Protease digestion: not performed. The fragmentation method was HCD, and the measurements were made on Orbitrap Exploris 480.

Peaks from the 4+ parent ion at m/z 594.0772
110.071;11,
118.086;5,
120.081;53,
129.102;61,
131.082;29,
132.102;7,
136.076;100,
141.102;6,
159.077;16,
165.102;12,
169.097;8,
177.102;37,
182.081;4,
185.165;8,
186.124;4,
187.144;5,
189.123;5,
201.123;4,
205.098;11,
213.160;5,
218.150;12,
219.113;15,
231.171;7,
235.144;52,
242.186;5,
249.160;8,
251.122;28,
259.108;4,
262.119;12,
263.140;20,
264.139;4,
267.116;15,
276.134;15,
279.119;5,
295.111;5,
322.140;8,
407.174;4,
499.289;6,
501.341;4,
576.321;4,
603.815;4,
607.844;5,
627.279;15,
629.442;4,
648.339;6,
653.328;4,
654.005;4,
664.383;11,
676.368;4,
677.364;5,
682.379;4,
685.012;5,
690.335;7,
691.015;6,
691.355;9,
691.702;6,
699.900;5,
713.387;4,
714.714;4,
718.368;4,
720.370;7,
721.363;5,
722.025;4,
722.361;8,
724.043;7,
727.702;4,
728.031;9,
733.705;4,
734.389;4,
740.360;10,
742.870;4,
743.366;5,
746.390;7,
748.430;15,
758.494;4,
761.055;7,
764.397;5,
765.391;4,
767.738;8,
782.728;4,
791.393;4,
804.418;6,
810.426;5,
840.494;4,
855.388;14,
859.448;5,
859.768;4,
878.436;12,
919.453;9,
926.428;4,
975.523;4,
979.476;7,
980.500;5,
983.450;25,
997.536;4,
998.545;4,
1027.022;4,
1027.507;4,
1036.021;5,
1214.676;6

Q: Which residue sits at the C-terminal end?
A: Alanine (A).

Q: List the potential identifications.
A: SAYIKNSNPALNDNLEKGLLKA
Probability: 99%

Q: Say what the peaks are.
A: 136.076 [imm. Y], 131.082 [a2], 159.077 [b2], 748.430 [y14^2], 878.436 [b8], 218.150 [y2], 664.383 [y12^2], 322.140 [b3], 746.390 [b7-H2O], 1214.676 [y11], 499.289 [y14^3], 764.397 [b7], 607.844 [y11^2], 677.364 [b6], 699.900 [y13^2], 629.442 [y6], 501.341 [y5], 201.123 [y2-NH3]

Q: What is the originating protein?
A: Chloride intracellular channel protein 1 (CLIC1, O00299, Homo sapiens), residues 115 to 136.